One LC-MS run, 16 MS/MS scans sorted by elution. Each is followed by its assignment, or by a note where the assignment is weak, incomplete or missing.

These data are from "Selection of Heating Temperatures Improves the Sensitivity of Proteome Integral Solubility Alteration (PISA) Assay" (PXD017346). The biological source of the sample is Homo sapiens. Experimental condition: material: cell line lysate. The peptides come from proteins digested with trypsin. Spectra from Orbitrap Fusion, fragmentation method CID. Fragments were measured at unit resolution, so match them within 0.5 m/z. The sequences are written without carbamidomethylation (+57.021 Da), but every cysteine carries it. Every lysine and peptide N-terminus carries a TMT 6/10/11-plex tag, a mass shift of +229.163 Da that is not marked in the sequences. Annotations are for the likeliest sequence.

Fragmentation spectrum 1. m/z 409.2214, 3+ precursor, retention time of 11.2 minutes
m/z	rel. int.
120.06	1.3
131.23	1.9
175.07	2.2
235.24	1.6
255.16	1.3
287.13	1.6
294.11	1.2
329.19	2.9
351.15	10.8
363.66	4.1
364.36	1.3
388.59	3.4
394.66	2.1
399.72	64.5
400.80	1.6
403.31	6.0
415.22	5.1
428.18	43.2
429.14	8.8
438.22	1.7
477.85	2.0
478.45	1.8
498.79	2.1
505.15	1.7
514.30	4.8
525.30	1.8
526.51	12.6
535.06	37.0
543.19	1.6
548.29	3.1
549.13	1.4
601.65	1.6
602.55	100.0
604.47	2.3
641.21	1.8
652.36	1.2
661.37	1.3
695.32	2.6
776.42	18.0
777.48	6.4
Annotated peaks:
- 175.07: y1 +R
- 329.19: y3 +GP
- 428.18: y4 +V
- 415.22: b2 +GQ
- 514.30: b3 +V
- 661.37: b4 +F
- 399.72: b5 2+ +D[+21.9819]
- 477.85: b7 2+ +VG
- 526.51: b8 2+ +P
- 548.29: y5-NH3
- 695.32: y6-NH3
- 403.31: precursor-H2O 3+
- 429.14: y4 isotope
- 549.13: y5-NH3 isotope
Putative IDs:
1. GQVFDVGPR + a sodium ion in place of a proton (+21.982 Da) (site open) 0.90

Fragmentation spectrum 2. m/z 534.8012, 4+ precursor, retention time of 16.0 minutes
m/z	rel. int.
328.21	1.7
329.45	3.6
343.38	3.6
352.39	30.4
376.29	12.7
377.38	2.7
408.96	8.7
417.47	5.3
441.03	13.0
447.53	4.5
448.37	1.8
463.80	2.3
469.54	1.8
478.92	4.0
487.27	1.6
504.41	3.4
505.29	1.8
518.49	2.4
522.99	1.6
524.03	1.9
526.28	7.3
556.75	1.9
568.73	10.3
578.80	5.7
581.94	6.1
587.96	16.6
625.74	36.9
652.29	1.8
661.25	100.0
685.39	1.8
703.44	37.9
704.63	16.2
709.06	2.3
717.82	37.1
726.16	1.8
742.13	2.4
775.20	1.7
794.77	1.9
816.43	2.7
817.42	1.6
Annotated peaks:
- 376.29: y1 +K
- 703.44: y4 +DT[-18.0106]E
- 352.39: y4 2+
- 408.96: y5 2+ +I
- 504.41: b7 2+
- 568.73: b8 2+ +Q
- 625.74: b9 2+ +N
- 661.25: b10 2+ +A
- 717.82: b11 2+ +I
- 377.38: y1 isotope
- 704.63: y4 isotope
Putative IDs:
1. QASIQHIQNAIDT[-18.0106]EK 0.70
2. QASIQHIQNAIDTE[-18.0106]K 0.15
3. QASIQHIQNAID[-18.0106]TEK 0.05

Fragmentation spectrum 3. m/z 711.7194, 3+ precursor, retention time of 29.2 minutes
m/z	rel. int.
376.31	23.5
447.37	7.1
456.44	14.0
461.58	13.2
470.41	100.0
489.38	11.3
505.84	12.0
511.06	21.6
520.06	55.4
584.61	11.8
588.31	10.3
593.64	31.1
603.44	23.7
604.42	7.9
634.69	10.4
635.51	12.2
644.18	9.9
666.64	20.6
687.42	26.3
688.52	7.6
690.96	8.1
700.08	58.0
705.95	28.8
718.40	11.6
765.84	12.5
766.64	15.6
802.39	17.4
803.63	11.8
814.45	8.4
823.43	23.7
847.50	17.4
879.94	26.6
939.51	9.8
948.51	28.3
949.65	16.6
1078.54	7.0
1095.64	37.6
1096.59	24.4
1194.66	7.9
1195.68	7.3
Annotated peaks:
- 376.31: y1 +K
- 489.38: y2 +L
- 603.44: y3 +N
- 718.40: y4 +D
- 847.50: y5 +E
- 948.51: y6 +T
- 1095.64: y7 +F
- 1194.66: y8 +V
- 666.64: y9 2+ +H
- 588.31: b4
- 687.42: b5 +V
- 802.39: b6 +N[+0.9840]
- 939.51: b7 +H
- 470.41: b7 2+
- 520.06: b8 2+ +V
- 593.64: b9 2+ +F
- 644.18: b10 2+ +T
- 765.84: b12 2+ +ED
- 879.94: b14 2+ +NL
- 1078.54: y7-NH3
- 447.37: a3
- 705.95: precursor-H2O 3+
- 604.42: y3 isotope
- 688.52: b5 isotope
- 949.65: y6 isotope
- 1096.59: y7 isotope
- 1195.68: y8 isotope
Putative IDs:
1. GMGLVN[+0.9840]HVFTEDNLK 0.95
Calculated mass: 2132.1342 Da; Precursor mass error: +1.0 ppm

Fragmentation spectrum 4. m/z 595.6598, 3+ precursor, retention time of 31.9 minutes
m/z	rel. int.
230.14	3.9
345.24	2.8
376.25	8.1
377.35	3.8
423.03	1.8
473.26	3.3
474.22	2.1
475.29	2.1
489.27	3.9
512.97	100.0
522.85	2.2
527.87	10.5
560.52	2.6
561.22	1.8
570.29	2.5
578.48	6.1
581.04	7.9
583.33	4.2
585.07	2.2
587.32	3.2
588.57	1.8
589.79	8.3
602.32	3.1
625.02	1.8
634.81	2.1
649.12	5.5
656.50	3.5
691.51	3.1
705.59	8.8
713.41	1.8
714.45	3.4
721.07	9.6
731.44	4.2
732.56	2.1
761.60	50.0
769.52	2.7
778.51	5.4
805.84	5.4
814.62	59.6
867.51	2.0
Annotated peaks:
- 376.25: y1 +K
- 489.27: y2 +I
- 602.32: y3 +I
- 731.44: y4 +E
- 512.97: y7 2+ +AAE[+21.9819]
- 570.29: y8 2+ +D
- 721.07: y11 2+ +STL
- 345.24: b1 +D
- 761.60: b5
- 527.87: b8 2+ +AAE[+21.9819]
- 705.59: b11 2+ +EII
- 714.45: y4-NH3
- 589.79: precursor-H2O 3+
- 732.56: y4 isotope
Putative IDs:
1. DSTLDAAEEIIK with a sodium ion in place of a proton (+21.982 Da); the site is not settled 0.90

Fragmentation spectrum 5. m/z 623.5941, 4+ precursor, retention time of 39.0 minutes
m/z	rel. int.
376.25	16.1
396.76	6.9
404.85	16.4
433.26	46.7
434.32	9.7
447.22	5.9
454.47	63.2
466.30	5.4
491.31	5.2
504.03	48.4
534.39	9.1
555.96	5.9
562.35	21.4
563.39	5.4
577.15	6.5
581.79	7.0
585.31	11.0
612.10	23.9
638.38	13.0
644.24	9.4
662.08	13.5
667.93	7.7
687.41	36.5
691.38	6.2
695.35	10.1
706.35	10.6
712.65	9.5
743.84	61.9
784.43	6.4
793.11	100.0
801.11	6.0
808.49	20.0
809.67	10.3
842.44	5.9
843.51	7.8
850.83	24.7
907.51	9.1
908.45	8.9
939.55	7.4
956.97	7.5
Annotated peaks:
- 376.25: y1 +K
- 433.26: y2 +G
- 562.35: y3 +E
- 691.38: y4 +E
- 396.76: y5 2+ +T
- 581.79: y9 2+
- 662.08: y10 2+ +C
- 743.84: y11 2+ +Y
- 793.11: y12 2+ +V
- 842.44: y13 2+ +V
- 638.38: b4
- 695.35: b5 +G
- 808.49: b6 +L
- 404.85: b6 2+
- 907.51: b7 +V
- 454.47: b7 2+
- 504.03: b8 2+ +V
- 585.31: b9 2+ +Y
- 801.11: b13 2+
- 850.83: b14 2+ +V
- 434.32: y2 isotope
- 563.39: y3 isotope
- 809.67: b6 isotope
Putative IDs:
1. VPPN[+0.9840]GLVVYCGTIVTEEGK 0.95
Calculated mass: 2490.3446 Da; Precursor mass error: +1.1 ppm

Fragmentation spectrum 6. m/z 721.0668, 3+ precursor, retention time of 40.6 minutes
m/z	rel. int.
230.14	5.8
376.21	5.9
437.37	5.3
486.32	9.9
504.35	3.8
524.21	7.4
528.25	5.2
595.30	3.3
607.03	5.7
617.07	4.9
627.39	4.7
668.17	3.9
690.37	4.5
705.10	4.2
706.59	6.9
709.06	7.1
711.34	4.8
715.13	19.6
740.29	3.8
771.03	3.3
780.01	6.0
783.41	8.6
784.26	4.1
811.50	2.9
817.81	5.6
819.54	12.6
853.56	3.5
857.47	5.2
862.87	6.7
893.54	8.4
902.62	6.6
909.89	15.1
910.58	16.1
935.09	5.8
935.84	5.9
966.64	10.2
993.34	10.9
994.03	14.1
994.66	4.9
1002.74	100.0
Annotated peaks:
- 376.21: y1 +K
- 504.35: y2 +Q
- 690.37: y4 +SV
- 711.34: y11 2+
- 909.89: y16 2+
- 528.25: b4
- 627.39: b5 +V
- 607.03: b10 2+
- 780.01: b14 2+
- 893.54: b16 2+ +VQ
- 486.32: y2-H2O
- 771.03: b14-H2O 2+
- 715.13: precursor-H2O 3+
Putative IDs:
1. LGGAVLSFSEATSSVQK, carrying a sodium ion in place of a proton (+21.982 Da) at an undetermined site 0.90

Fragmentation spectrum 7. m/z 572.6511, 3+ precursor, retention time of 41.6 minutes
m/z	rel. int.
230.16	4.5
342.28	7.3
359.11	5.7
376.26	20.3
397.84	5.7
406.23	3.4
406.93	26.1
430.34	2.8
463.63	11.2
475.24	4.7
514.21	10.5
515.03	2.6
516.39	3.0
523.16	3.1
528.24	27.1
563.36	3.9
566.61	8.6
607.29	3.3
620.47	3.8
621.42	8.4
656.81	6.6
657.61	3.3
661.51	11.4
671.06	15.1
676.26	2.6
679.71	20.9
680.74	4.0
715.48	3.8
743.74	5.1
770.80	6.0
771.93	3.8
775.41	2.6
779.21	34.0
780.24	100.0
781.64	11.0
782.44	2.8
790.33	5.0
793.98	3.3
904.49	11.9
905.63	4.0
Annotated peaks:
- 376.26: y1 +K
- 475.24: y2 +V
- 661.51: y3 +W
- 790.33: y4 +E
- 679.71: y9 2+
- 359.11: b1 +E
- 430.34: b2 +A
- 676.26: b4 +FV
- 775.41: b5 +V
- 463.63: b6 2+ +E[+21.9819]
- 528.24: b7 2+ +E
- 621.42: b8 2+ +W
- 671.06: b9 2+ or y9-NH3 2+
- 566.61: precursor-H2O 3+
Putative IDs:
1. EAFVVEEWVK with a sodium ion in place of a proton (+21.982 Da) (unlocalised) 0.90

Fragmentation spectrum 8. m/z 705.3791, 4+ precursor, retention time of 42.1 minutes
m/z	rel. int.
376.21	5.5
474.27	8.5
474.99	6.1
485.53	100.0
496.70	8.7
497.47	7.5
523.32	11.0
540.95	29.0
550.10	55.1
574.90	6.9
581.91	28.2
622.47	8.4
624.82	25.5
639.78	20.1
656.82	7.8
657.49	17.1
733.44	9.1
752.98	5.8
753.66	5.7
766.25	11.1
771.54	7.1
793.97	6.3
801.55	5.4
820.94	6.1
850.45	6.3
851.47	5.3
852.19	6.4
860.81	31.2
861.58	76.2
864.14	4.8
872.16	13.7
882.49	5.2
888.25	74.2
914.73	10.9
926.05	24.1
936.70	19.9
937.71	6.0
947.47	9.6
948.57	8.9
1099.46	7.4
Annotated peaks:
- 376.21: y1 +K
- 523.32: y2 +F
- 622.47: y3 +V
- 850.45: y5 +PM
- 947.47: y6 +P
- 474.27: y6 2+
- 550.10: y7 2+ +E[+21.9819]
- 771.54: y11 2+
- 820.94: y17 3+
- 496.70: b4 2+
- 574.90: b6 2+ +GV
- 639.78: b7 2+ +E
- 752.98: b9 2+ +LN
- 860.81: b11 2+ +TD
- 936.70: b12 2+ +E[+21.9819]
Putative IDs:
1. EKFEGVELNTDEPPMVFK with a sodium ion in place of a proton (+21.982 Da); the site is not settled 0.90

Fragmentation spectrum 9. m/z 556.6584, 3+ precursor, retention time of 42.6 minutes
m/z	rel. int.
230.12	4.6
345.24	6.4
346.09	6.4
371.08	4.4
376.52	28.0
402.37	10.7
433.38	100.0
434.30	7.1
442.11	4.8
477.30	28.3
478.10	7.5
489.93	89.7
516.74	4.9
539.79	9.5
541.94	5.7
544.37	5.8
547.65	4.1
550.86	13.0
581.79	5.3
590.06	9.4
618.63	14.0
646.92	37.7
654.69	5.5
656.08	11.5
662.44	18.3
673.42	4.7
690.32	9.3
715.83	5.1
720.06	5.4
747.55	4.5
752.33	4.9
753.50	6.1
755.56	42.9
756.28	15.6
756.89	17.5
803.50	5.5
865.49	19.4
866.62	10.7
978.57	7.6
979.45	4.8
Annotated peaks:
- 376.52: y1 +K
- 477.30: y2 +T
- 541.94: y7 2+
- 662.44: y9 2+ +LQ
- 345.24: b1 +D
- 539.79: b7 2+
- 646.92: b9 2+ +LT
- 550.86: precursor-H2O 3+
- 478.10: y2 isotope
Putative IDs:
1. DLQEVIELTK with a sodium ion in place of a proton (+21.982 Da) (unlocalised) 0.90

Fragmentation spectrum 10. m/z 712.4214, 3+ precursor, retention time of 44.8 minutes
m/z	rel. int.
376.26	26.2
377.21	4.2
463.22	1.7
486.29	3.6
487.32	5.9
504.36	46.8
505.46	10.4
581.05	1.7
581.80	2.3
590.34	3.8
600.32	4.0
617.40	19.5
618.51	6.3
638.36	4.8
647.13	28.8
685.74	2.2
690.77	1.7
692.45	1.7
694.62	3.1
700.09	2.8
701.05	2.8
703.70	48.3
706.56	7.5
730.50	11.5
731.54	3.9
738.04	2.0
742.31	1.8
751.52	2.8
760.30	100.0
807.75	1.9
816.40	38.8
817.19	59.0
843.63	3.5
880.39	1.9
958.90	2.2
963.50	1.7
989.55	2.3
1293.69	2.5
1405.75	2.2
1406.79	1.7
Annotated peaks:
- 376.26: y1 +K
- 504.36: y2 +Q
- 617.40: y3 +L
- 730.50: y4 +L
- 843.63: y5 +I
- 963.50: b7
- 590.34: b9 2+ +SE
- 647.13: b10 2+ +L
- 1405.75: b11 +I
- 703.70: b11 2+
- 760.30: b12 2+ +L
- 816.40: b13 2+ +L
- 486.29: y2-H2O
- 487.32: y2-NH3
- 600.32: y3-NH3
- 694.62: b11-H2O 2+
- 706.56: precursor-H2O 3+
- 377.21: y1 isotope
- 505.46: y2 isotope
- 618.51: y3 isotope
- 731.54: y4 isotope
- 1406.79: b11 isotope
Putative IDs:
1. VFSSQGQSELILLQK 0.90
Calculated mass: 2134.2403 Da; Precursor mass error: +0.9 ppm

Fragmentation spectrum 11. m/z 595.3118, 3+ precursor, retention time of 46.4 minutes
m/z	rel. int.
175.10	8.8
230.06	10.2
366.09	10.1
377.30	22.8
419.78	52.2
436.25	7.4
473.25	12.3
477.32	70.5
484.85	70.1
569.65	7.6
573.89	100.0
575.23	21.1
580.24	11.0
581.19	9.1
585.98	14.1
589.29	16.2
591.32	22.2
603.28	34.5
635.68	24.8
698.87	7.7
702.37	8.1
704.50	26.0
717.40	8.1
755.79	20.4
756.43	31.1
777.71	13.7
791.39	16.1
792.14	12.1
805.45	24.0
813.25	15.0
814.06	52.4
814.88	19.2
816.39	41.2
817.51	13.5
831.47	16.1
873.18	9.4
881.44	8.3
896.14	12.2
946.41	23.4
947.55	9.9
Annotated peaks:
- 175.10: y1 +R
- 717.40: y6
- 816.39: y7 +V
- 477.32: y8 2+ +D[+21.9819]
- 591.32: y10 2+ +VE
- 704.50: y12 2+ +PE
- 377.30: b1 +F
- 603.28: b3 +PE
- 702.37: b4 +V
- 831.47: b5 +E
- 484.85: b6 2+ +D[+21.9819]
- 698.87: b10 2+
- 755.79: b11 2+ +N
- 805.45: b12 2+ +V
- 589.29: precursor-H2O 3+
- 817.51: y7 isotope
Putative IDs:
1. FPEVEDVVMVNVR plus a sodium ion in place of a proton (+21.982 Da), site not determined 0.90

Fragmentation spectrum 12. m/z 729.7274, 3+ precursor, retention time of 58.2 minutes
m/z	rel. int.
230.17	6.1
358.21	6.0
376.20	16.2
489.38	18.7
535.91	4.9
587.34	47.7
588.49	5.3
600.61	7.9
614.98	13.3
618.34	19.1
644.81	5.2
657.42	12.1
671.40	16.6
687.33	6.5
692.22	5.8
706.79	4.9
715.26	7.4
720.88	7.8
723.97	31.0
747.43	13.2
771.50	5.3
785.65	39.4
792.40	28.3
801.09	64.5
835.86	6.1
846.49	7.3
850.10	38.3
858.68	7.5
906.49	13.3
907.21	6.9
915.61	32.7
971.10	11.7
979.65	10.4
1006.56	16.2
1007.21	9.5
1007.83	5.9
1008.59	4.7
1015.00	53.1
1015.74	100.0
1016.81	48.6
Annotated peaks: no assignments
Putative IDs: unassigned

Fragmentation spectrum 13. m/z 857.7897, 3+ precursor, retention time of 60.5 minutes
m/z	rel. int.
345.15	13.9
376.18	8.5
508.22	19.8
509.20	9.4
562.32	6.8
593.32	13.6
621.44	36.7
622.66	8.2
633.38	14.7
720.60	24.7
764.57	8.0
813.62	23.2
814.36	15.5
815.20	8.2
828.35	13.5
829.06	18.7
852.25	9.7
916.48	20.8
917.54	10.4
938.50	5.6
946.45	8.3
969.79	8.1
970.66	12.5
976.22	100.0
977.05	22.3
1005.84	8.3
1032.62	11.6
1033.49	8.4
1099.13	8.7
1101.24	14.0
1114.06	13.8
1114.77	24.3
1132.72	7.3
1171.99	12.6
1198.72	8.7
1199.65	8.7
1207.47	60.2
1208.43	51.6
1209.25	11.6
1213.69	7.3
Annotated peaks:
- 376.18: y1 +K
- 562.32: y2 +W
- 633.38: y3 +A
- 938.50: y6 +PGE[+21.9819]
- 1213.69: y8 +FQ
- 720.60: y10 2+ +LL
- 813.62: y12 2+ +GE
- 976.22: y15 2+ +PVE
- 1032.62: y16 2+ +I
- 1114.06: y17 2+ +Y
- 345.15: b1 +D
- 508.22: b2 +Y
- 621.44: b3 +I
- 946.45: b6 +PVE
- 1132.72: b8 +GE
- 1005.84: b16 2+
- 593.32: a3
Putative IDs:
1. DYIPVEGELLFQPGEAWK plus a sodium ion in place of a proton (+21.982 Da), site not determined 0.90

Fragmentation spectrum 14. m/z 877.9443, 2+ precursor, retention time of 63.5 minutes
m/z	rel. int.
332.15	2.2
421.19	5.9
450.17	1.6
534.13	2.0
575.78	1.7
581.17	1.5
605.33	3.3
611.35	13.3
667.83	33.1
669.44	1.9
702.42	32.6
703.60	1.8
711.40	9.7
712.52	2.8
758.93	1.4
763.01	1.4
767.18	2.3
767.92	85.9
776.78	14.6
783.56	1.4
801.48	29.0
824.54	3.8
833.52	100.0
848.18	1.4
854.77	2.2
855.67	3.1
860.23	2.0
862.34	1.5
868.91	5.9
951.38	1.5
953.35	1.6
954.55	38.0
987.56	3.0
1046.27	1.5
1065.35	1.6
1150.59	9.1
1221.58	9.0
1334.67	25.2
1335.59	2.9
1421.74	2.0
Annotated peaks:
- 421.19: y4
- 534.13: y5 +I
- 605.33: y6 +A
- 801.48: y8 +PV
- 987.56: y9 +W
- 954.55: b5
- 1150.59: b7 +PV
- 1221.58: b8 +A
- 1334.67: b9 +I
- 1421.74: b10 +S
- 868.91: precursor-H2O 2+
- 1335.59: b9 isotope
Putative IDs:
1. YCNTWPVAISMLA 0.99
Calculated mass: 1753.8734 Da; Precursor mass error: +0.3 ppm

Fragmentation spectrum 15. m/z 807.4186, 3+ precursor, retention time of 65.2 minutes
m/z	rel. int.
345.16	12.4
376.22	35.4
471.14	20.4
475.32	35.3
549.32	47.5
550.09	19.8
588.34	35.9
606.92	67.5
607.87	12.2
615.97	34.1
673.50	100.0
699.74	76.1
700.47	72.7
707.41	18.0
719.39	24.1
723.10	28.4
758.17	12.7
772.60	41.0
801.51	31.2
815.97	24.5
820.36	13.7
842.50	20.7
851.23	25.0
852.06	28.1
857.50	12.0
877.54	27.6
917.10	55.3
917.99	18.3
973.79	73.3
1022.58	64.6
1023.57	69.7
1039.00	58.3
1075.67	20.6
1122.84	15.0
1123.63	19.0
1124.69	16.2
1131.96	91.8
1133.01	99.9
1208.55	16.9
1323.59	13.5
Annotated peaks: no assignments
Putative IDs: none found

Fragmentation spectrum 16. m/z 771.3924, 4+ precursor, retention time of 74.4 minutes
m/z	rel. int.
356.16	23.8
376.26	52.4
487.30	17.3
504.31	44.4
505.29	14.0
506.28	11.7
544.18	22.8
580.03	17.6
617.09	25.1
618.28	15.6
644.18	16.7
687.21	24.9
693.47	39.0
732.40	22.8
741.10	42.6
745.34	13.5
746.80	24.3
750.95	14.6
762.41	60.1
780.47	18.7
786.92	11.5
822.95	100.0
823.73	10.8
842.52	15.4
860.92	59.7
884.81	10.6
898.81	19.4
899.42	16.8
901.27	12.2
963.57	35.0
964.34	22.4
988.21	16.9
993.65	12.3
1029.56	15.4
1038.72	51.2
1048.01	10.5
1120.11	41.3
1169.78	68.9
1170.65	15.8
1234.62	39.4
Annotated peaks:
- 376.26: y1 +K
- 504.31: y2 +Q
- 898.81: y12 2+
- 1048.01: y15 2+ +VAE
- 762.41: b5
- 580.03: b9 2+
- 487.30: y2-NH3
- 842.52: b6-NH3
- 745.34: b5-NH3 or y10 2+
- 505.29: y2 isotope
Putative IDs:
1. GNFTLPEVAECFDEITYVELQK + a sodium ion in place of a proton (+21.982 Da) (site open) 0.40